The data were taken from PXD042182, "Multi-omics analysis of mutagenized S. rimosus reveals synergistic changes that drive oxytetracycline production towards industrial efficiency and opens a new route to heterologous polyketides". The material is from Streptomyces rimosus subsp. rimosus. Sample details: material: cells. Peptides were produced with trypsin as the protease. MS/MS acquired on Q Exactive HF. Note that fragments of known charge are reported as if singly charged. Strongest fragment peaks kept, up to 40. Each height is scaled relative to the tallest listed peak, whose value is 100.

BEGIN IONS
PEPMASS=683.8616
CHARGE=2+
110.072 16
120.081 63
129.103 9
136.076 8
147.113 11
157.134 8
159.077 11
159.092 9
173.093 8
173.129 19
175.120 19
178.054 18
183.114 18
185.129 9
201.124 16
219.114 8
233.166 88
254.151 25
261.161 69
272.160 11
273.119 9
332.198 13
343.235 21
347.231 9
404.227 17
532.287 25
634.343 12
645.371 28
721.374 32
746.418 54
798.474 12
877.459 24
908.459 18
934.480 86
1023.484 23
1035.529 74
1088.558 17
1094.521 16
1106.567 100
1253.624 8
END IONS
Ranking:
1. LFATGMTLQSAAR (confidence 99%)
Intensity explained: 68% | Bonds covered: 9 of 12 | Precursor neutral mass: 1365.709 Da
Assigned peaks:
| m/z | ion |
|---|---|
| 120.08 | F immonium |
| 159.08 | int. TG |
| 173.09 | int. AT |
| 175.12 | y1 |
| 219.11 | int. FA |
| 233.17 | a2 |
| 261.16 | b2 |
| 332.20 | b3 |
| 404.23 | y4 |
| 532.29 | y5 |
| 645.37 | y6 |
| 746.42 | y7 |
| 877.46 | y8 |
| 934.48 | y9 |
| 1035.53 | y10 |
| 1088.56 | y11-H2O |
| 1106.57 | y11 |